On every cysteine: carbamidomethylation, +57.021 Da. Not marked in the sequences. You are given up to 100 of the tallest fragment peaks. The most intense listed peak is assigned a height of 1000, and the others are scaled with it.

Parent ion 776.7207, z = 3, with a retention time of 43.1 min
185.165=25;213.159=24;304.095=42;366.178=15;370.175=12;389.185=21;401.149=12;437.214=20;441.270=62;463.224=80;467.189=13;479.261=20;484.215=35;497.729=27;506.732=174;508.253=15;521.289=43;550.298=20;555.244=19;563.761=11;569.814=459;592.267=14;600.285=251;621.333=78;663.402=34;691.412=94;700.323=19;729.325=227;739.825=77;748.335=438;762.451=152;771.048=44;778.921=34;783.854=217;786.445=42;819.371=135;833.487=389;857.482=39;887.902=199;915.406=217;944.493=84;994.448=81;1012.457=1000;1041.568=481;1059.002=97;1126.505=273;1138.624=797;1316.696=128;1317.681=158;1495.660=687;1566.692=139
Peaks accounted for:
463.224: y_4+
600.285: y_5+
729.325: y_6+
915.406: y_7+
1012.457: y_8+
506.732: y_8++
1126.505: y_9+
1495.660: y_13+
748.335: y_13++
1566.692: y_14+
783.854: y_14++
819.371: y_15++
887.902: y_16++
213.159: b_2+
441.270: b_4+
691.412: b_6+
762.451: b_7+
833.487: b_8+
1316.696: b_13+
994.448: y_8-H2O+
497.729: y_8-H2O++
555.244: y_9-NH3++
739.825: y_13-NH3++
185.165: a_2+
771.048: parent-NH3+++
366.178: int(DLH)
437.214: int(DLHA)
479.261: int(IDLH)
484.215: int(PGSQN)
Sequence: VIIDLHAAPGSQNPWEHSSNR
Estimated confidence: near certain
Theoretical neutral mass: 2327.1407 Da; Precursor mass error: -0.2 ppm; Explained intensity: 68%; Cleavages seen: 12 of 20; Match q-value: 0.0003; Neutral mass: 2327.140 Da

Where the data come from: Peptides were generated by digestion with trypsin. MS instrument: Q Exactive.